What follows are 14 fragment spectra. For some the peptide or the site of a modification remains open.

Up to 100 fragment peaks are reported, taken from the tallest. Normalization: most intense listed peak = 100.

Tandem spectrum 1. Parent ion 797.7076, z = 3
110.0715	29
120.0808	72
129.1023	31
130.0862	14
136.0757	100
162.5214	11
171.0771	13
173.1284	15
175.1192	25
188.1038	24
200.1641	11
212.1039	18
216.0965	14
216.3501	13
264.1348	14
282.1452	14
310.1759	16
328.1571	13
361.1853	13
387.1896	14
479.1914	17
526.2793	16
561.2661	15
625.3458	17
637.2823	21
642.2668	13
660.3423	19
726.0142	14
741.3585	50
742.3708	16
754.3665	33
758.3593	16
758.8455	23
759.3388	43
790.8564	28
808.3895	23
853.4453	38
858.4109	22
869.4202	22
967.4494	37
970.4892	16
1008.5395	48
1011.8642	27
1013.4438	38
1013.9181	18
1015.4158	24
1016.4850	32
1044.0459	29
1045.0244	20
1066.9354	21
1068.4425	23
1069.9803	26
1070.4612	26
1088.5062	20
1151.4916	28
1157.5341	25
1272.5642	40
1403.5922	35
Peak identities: 175.1192: y1+ +R, 526.2793: y4+ +DVH, 625.3458: y5+ +V, 853.4453: y7+ +VE, 1157.5341: y10+ +GSC[Carbamidomethyl], 1272.5642: y11+ +N[Deamidated], 1403.5922: y12+ +M, 758.8455: y13++ +I, 808.3895: y14++ +V, 1088.5062: y19++, 216.0965: b2+ +QS, 758.3593: b7-H2O+, 759.3388: b7-NH3+, 858.4109: b8-NH3+, 970.4892: b9-H2O+, 188.1038: a2+, 561.2661: internal-PNSYV, 110.0715: H immonium, 136.0757: Y immonium
Call: QSPNSYVVIMN[Deamidated]GSC[Carbamidomethyl]VEVDVHR (0.99)
Chemical formula: C100H159N29O35S2
Measured neutral mass: 2390.101 Da
Residues the ladder does not order: Q1-S2, P3-V7, G12-C14, V15-E16, D18-H20

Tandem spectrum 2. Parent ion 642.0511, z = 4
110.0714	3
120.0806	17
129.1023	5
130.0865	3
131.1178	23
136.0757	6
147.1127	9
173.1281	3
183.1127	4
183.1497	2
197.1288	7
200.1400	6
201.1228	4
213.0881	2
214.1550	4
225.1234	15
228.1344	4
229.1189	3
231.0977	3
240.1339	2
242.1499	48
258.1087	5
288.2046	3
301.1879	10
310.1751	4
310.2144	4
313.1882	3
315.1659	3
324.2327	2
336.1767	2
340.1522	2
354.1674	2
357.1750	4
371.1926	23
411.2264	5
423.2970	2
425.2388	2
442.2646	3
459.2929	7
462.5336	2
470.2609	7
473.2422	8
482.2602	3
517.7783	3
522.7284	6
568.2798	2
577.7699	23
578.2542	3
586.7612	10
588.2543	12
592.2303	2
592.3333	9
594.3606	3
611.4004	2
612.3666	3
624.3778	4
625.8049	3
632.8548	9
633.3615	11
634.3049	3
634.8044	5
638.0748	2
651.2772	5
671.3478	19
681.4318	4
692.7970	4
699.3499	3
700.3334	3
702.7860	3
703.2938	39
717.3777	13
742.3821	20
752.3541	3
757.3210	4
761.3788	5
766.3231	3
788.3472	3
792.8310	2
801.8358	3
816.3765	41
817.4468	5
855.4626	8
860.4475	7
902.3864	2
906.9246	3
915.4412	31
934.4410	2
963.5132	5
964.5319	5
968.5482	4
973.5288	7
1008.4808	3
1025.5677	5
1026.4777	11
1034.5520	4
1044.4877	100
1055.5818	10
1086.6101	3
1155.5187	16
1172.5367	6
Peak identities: 147.1127: y1+ +K, 459.2929: y4+ +PSK, 717.3777: y6+ +EE, 963.5132: y8+ +FV, 482.2602: y8++, 1034.5520: y9+ +A, 517.7783: y9++, 761.3788: y13++, 522.7284: b9++, 586.7612: b10++ +Q, 651.2772: b11++ +E, 766.3231: b13++ +TE, 801.8358: b14++ +A, 129.1023: y1-H2O+, 130.0865: y1-NH3+, 442.2646: y4-NH3+, 692.7970: b12-H2O++, 757.3210: b13-H2O++, 792.8310: b14-H2O++, 110.0714: H immonium, 120.0806: F immonium, 136.0757: Y immonium
Call: PYLHGMSEEQETEAFVEEPSKK (0.90)
Chemical formula: C112H169N27O40S
Measured neutral mass: 2564.175 Da
Residues the ladder does not order: P1-E9, T12-E13, F15-V16, P19-K21

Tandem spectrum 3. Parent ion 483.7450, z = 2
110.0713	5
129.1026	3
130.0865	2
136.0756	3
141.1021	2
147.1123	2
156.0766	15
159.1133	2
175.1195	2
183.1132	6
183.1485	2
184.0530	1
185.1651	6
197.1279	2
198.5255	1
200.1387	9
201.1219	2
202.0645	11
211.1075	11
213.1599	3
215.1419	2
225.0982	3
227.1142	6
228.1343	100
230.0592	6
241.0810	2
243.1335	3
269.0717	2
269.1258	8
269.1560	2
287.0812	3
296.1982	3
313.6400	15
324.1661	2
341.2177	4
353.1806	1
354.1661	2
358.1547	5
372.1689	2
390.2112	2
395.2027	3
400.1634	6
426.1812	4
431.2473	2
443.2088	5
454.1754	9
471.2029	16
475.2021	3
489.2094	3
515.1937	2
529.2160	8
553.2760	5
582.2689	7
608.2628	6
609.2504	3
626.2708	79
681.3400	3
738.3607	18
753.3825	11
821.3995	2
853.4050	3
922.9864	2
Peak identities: 156.0766: y1+ +H, 227.1142: y2+ +A, 358.1547: y3+ +M, 529.2160: y5+ +GN, 626.2708: y6+ +P, 313.6400: y6++, 853.4050: y8+ +NI, 228.1343: b2+ +IN, 341.2177: b3+ +I, 609.2504: y6-NH3+, 211.1075: b2-NH3+, 200.1387: a2+, 269.1258: internal-PGN, 400.1634: internal-PGNM, 471.2029: internal-PGNMA, 110.0713: H immonium
Call: INIPGNMAH (0.99)
Chemical formula: C41H67N13O12S
Measured neutral mass: 965.475 Da
Residues the ladder does not order: G5-N6

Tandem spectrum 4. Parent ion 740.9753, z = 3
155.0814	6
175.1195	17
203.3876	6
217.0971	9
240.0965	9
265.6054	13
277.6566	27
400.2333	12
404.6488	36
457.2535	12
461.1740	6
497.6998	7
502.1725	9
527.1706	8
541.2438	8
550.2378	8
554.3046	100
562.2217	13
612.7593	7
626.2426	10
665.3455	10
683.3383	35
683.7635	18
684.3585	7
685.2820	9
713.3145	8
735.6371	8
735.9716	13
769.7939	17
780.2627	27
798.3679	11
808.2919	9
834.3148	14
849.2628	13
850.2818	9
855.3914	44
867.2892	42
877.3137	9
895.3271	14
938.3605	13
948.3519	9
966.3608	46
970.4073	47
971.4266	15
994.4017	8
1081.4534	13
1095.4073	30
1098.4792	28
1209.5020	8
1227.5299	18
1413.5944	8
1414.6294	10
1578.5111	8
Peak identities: 175.1195: y1+ +R, 400.2333: y3+ +PQ, 457.2535: y4+ +G, 554.3046: y5+ +P, 277.6566: y5++, 683.3383: y6+ +E, 798.3679: y7+ +D, 855.3914: y8+ +G, 970.4073: y9+ +D, 1098.4792: y10+ +Q, 1227.5299: y11+ +E, 217.0971: b3++ +M[Oxidation]RE, 265.6054: b4++ +D[Dehydrated], 808.2919: b6+ +YD, 404.6488: b6++, 895.3271: b7+ +S, 994.4017: b8+ +V, 497.6998: b8++, 562.2217: b9++ +E, 626.2426: b10++ +Q, 683.7635: b11++ +D, 769.7939: b13++ +GD, 834.3148: b14++ +E, 665.3455: y6-H2O+, 1081.4534: y10-NH3+, 1209.5020: y11-H2O+, 877.3137: b7-H2O+, 155.0814: internal-PG
Call: M[Oxidation]RED[Dehydrated]YDSVEQDGDEPGPQR (0.45); else M[Oxidation]RE[Dehydrated]DYDSVEQDGDEPGPQR (0.25); else M[Oxidation]REDYD[Dehydrated]SVEQDGDEPGPQR (0.15)
These differ only in where the modification sits.
Measured neutral mass: 2219.904 Da

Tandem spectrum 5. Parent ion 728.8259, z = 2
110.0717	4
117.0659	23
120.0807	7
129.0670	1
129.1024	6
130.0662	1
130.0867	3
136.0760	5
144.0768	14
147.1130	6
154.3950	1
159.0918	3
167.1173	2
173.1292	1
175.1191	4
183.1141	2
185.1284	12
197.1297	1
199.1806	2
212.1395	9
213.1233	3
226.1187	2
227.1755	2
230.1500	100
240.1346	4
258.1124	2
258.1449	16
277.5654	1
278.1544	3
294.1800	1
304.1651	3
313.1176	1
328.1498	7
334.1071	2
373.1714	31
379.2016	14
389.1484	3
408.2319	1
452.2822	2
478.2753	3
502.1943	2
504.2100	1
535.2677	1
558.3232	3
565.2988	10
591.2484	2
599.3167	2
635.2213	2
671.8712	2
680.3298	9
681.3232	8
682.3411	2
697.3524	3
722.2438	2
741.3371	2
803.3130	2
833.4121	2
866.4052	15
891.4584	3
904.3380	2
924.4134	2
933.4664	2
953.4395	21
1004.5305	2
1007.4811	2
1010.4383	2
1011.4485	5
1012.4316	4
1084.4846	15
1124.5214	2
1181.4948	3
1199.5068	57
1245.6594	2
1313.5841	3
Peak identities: 147.1130: y1+ +K, 278.1544: y2+ +M, 379.2016: y3+ +T, 478.2753: y4+ +V, 565.2988: y5+ +S, 680.3298: y6+ +D, 866.4052: y7+ +W, 953.4395: y8+ +S, 1084.4846: y9+ +M, 1199.5068: y10+ +D, 258.1449: b2+ +[Carbamidomethyl]-SI, 373.1714: b3+ +D, 504.2100: b4+ +M, 591.2484: b5+ +S, 129.1024: y1-H2O+, 130.0867: y1-NH3+, 1181.4948: y10-H2O+, 240.1346: b2-H2O+, 117.0659: a1+, 230.1500: a2+, 334.1071: internal-DMS, 389.1484: internal-SWD, 159.0918: W immonium
Call: [Carbamidomethyl]-SIDMSWDSVTMK (0.55); else something else (0.45)
Measured neutral mass: 1455.637 Da

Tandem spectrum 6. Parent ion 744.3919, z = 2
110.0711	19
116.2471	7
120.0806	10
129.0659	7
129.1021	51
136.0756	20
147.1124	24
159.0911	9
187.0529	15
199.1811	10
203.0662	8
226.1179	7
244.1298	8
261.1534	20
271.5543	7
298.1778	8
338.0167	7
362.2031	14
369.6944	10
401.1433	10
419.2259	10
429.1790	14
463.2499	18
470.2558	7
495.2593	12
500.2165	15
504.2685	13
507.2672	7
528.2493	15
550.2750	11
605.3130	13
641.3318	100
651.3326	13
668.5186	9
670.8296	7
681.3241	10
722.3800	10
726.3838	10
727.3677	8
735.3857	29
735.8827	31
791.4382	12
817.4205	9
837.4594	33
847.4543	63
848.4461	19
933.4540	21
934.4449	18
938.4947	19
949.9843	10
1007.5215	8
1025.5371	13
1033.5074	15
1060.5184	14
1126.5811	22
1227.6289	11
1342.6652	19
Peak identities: 147.1124: y1+ +K, 261.1534: y2+ +N, 362.2031: y3+ +T, 463.2499: y4+ +T, 550.2750: y5+ +S, 651.3326: y6+ +T, 847.4543: y8+ +PV, 429.1790: b4+, 528.2493: b5+ +V, 641.3318: b6+ +I, 837.4594: b8+ +PV, 938.4947: b9+ +T, 1025.5371: b10+ +S, 1126.5811: b11+ +T, 1227.6289: b12+ +T, 129.1021: y1-H2O+, 244.1298: y2-NH3+, 187.0529: b2-H2O+, 1007.5215: b10-H2O+, 735.3857: parent-H2O++, 735.8827: parent-NH3++, 298.1778: internal-PVT
Call: M[Oxidation]GLE[Dehydrated]VIPVTSTTNK (0.70); else something else (0.30)
Measured neutral mass: 1486.769 Da

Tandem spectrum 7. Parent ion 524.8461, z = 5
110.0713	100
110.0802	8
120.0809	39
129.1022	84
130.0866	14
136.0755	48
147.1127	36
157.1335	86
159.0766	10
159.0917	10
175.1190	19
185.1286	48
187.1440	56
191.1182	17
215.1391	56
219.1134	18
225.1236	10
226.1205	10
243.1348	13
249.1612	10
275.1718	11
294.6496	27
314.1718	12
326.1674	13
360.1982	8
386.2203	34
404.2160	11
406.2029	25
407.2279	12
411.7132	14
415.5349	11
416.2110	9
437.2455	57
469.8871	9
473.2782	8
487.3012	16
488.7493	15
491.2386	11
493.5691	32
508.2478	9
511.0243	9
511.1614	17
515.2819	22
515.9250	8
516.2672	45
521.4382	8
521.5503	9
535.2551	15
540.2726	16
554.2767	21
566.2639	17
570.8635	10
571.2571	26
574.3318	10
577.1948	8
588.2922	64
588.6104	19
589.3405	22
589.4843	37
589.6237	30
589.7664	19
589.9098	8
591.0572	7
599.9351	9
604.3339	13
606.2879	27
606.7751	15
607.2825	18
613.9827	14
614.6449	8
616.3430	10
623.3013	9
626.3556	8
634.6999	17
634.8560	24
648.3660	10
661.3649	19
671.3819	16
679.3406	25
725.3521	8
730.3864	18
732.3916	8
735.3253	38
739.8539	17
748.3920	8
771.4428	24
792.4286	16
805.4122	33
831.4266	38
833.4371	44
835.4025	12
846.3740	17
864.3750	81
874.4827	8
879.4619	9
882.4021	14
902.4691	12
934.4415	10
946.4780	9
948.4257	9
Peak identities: 175.1190: y1+ +R, 360.1982: y3+ +GQ, 491.2386: y4+ +M, 588.2922: y5+ +P, 294.6496: y5++, 725.3521: y6+ +H, 571.2571: y10++, 606.7751: y11++ +A, 599.9351: y16+++, 411.7132: b7++, 488.7493: b9++ +PG, 326.1674: b9+++, 554.2767: b10++ +M, 415.5349: b11+++ +H, 469.8871: b12+++ +Y, 739.8539: b13++ +A, 493.5691: b13+++, 882.4021: b16++ +PMG, 588.6104: b16+++, 110.0713: H immonium, 136.0755: Y immonium, 607.2825: y11++ iso1
Call: RRPSMGHPGMHYAPMGMHPMGQR isolated at M+1 (0.99)
Chemical formula: C109H171N39O27S5
Measured neutral mass: 2619.194 Da (M+1 peak)
Residues the ladder does not order: R1-H7, P8-G9, P14-G16, G21-Q22

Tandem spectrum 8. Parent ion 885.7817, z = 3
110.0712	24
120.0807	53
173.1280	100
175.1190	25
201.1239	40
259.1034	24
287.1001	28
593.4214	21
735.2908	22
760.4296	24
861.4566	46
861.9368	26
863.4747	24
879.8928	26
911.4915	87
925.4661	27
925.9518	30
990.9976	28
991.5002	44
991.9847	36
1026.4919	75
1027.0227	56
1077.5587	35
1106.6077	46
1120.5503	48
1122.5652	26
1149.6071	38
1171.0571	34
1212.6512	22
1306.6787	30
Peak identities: 175.1190: y1+ +R, 863.4747: y7+, 1306.6787: y10+ +WEQ, 925.4661: y15++, 990.9976: y16++ +M, 1026.4919: y17++ +A, 1120.5503: y19++ +ST, 1171.0571: b22++, 110.0712: H immonium, 991.5002: y16++ iso1
Call: AAAAKSTAMEETAIWEQHTVTLHR isolated at M+3 (0.90)
Chemical formula: C114H182N34O37S
Measured neutral mass: 2654.323 Da (M+3 peak)
Residues the ladder does not order: A1-K5, S6-T7, E10-I14, W15-Q17, H18-L22

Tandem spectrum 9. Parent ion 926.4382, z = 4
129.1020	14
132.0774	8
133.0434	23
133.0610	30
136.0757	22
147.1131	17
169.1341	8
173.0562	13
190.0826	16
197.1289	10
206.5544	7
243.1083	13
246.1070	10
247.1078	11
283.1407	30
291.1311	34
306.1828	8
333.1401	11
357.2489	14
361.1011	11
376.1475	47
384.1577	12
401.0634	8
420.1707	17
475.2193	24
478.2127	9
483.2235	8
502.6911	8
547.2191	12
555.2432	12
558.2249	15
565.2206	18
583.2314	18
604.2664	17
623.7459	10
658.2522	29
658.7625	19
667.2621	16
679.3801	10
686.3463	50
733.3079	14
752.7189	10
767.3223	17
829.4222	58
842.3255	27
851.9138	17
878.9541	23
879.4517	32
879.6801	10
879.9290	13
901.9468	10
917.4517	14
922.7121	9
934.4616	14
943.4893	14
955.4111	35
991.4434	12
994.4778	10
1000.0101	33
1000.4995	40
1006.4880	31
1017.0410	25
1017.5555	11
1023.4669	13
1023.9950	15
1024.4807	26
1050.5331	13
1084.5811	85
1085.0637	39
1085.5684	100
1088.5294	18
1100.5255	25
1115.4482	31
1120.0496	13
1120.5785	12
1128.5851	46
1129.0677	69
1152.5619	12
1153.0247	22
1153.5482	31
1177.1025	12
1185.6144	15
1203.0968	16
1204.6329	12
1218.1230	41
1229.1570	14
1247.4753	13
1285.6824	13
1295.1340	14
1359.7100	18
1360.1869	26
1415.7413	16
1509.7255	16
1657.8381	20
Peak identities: 147.1131: y1+ +K, 357.2489: y3+ +PL, 1084.5811: y10+, 1657.8381: y16+, 829.4222: y16++, 878.9541: y17++ +V, 1000.4995: y19++ +N[Deamidated]Q, 1129.0677: y22++ +SGL, 1185.6144: y23++ +L, 842.3255: b8+, 955.4111: b9+ +L, 478.2127: b9++, 1115.4482: b10+ +C[Carbamidomethyl], 558.2249: b10++, 623.7459: b11++ +M, 667.2621: b12++ +S, 767.3223: b14++ +LS, 129.1020: y1-H2O+, 934.4616: y18-NH3++, 1120.0496: y22-H2O++, 1177.1025: y23-NH3++, 658.2522: b12-H2O++, 246.1070: internal-SSA, 133.0434: C(cam) immonium, 879.4517: y17++ iso1
Call: SQHTDDSALC[Carbamidomethyl]MSLSGLN[Deamidated]QVGC[Carbamidomethyl]AATLPHSSAFTPLK (0.45); else SQHTDDSALC[Carbamidomethyl]MSLSGLNQVGC[Carbamidomethyl]AATLPHSSAFTPLK isolated at M+1 (0.25); else SQHTDDSALC[Carbamidomethyl]MSLSGLNQ[Deamidated]VGC[Carbamidomethyl]AATLPHSSAFTPLK (0.20)
Measured neutral mass: 3701.724 Da

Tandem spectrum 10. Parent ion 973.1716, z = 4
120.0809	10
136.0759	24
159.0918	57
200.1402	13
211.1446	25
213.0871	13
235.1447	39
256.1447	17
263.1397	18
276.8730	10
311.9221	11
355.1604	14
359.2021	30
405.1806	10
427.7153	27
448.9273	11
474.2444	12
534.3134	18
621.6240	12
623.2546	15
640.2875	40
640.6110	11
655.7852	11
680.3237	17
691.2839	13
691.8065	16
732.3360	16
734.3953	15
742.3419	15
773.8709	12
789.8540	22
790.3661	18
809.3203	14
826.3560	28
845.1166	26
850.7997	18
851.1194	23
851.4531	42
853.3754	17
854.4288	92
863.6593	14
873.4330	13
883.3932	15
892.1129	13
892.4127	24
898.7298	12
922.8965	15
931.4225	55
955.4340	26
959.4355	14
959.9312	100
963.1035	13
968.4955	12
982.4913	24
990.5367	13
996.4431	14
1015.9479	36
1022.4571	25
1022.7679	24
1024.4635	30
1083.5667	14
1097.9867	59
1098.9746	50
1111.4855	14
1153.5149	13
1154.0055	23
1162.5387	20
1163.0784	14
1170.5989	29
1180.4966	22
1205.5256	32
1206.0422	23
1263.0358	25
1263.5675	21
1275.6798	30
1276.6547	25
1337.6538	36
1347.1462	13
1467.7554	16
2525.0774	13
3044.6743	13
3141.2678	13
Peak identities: 474.2444: y5+, 854.4288: y8+ +PPW, 427.7153: y8++, 982.4913: y9+ +Q, 732.3360: y13++, 789.8540: y14++ +N[Deamidated], 931.4225: y16++ +PW, 959.9312: y17++ +G, 640.2875: y17+++, 1024.4635: y18++ +E, 1097.9867: y19++ +F, 1205.5256: y21++ +SQ, 826.3560: b7+, 1180.4966: b11+, 680.3237: y12-NH3++, 922.8965: y16-NH3++, 1015.9479: y18-NH3++, 1153.5149: y20-NH3++, 809.3203: b7-NH3+, 355.1604: internal-EQP, 120.0809: F immonium, 159.0918: W immonium
Call: DAPWNNQPDAAWNSQFEGPWN[Deamidated]SQHEQPPWGGGQR (0.85); else something else (0.15)
Chemical formula: C172H229N51O55
Measured neutral mass: 3888.657 Da
Residues the ladder does not order: D1-Q7, P8-A11, W12-N13, S14-Q15, P19-W20, S22-E25, P27-W29, G30-R34

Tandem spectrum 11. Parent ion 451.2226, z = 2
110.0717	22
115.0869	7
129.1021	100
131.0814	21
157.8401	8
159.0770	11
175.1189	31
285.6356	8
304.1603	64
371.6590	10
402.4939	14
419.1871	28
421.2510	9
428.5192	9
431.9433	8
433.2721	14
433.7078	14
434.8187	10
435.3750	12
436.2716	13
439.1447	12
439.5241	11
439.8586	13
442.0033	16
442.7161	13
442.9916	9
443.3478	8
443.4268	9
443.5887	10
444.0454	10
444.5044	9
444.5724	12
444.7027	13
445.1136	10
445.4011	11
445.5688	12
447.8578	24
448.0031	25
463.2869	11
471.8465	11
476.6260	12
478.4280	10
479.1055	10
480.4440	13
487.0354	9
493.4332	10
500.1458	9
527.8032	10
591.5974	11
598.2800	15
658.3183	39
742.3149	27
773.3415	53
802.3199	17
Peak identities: 175.1189: y1+ +R, 304.1603: y2+ +E, 419.1871: y3+ +D, 658.3183: y6+ +GLS[Dehydrated], 773.3415: y7+ +D, 598.2800: b6+
Call: KDGLS[Dehydrated]DER (0.75); else KDGLSD[Dehydrated]ER (0.15); else something else (0.10)
These differ only in where the modification sits.
Measured neutral mass: 900.431 Da

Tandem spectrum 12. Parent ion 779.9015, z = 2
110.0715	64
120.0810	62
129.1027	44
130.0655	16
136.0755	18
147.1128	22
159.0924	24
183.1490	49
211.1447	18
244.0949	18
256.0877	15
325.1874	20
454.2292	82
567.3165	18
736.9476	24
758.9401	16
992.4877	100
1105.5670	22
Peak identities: 147.1128: y1+ +K, 992.4877: y8+, 1105.5670: y9+ +L, 211.1447: b2+ +[Delta:H(2)C(2)]-LA, 325.1874: b3+ +N, 454.2292: b4+ +E, 567.3165: b5+ +L, 129.1027: y1-H2O+, 183.1490: a2+, 244.0949: internal-NE, 120.0810: F immonium, 159.0924: W immonium
Call: [Delta:H(2)C(2)]-LANELPDWFQTAK (0.40); else something else (0.60)
Measured neutral mass: 1557.788 Da

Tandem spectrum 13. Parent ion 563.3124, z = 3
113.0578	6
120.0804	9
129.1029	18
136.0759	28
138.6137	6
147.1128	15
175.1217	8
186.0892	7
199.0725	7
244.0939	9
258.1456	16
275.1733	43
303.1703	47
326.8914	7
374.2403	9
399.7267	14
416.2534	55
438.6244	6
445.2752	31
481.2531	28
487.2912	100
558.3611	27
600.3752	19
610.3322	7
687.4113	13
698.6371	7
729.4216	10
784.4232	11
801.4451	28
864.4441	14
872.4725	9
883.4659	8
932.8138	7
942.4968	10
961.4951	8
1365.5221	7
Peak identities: 147.1128: y1+ +K, 275.1733: y2+ +Q, 374.2403: y3+ +V, 445.2752: y4+ +A, 558.3611: y5+ +L, 801.4451: y7+ +NE, 303.1703: b2+ +[Delta:H(2)C(2)]-IY, 416.2534: b3+ +L, 487.2912: b4+ +A, 600.3752: b5+ +I, 729.4216: b6+ +E, 129.1029: y1-H2O+, 258.1456: y2-NH3+, 784.4232: y7-NH3+, 942.4968: y9-NH3+, 186.0892: internal-AN, 244.0939: internal-NE, 136.0759: Y immonium
Call: [Delta:H(2)C(2)]-IYLAIESANELAVQK (0.90)
Measured neutral mass: 1686.915 Da
Residues the ladder does not order: I1-Y2, S7-A8, N9-E10

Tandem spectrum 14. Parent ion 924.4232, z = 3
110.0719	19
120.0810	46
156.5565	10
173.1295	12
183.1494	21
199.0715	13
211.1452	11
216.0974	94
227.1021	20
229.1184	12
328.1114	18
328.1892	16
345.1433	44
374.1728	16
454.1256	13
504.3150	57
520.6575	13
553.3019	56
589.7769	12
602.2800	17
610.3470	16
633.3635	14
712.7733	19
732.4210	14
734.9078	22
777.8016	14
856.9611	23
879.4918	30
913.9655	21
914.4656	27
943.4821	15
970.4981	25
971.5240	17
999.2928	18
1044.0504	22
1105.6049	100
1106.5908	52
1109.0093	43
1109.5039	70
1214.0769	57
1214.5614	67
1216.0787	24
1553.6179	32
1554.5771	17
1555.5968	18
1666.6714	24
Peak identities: 504.3150: y4+, 633.3635: y5+ +E, 732.4210: y6+ +V, 879.4918: y7+ +F, 1105.6049: y9+ +PE, 553.3019: y9++, 1109.0093: y18++, 1214.0769: y20++ +PL, 216.0974: b2+ +SQ, 345.1433: b3+ +E, 1553.6179: b13+, 1666.6714: b14+ +L, 199.0715: b2-NH3+, 328.1114: b3-NH3+, 183.1494: internal-PL-CO, 211.1452: internal-PL, 227.1021: internal-EP, 229.1184: internal-VE, 374.1728: internal-PEF, 602.2800: internal-PEFVE, 120.0810: F immonium, 1109.5039: y18++ iso1
Call: SQEPLPDDDEEFELPEFVEPFLK with a sodium ion in place of a proton (+21.982 Da); the site is not settled (0.40); else something else (0.60)
Measured neutral mass: 2770.248 Da

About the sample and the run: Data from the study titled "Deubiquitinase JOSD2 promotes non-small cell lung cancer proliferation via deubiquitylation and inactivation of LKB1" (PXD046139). Organism of origin: Homo sapiens. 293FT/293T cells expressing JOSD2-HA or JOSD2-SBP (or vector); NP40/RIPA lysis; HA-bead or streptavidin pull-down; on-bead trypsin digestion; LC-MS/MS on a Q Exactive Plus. Sample details: material: cell lysate affinity pull-down. The proteins underwent trypsin digestion. Instrument used: Q Exactive Plus. Fragmentation used: HCD.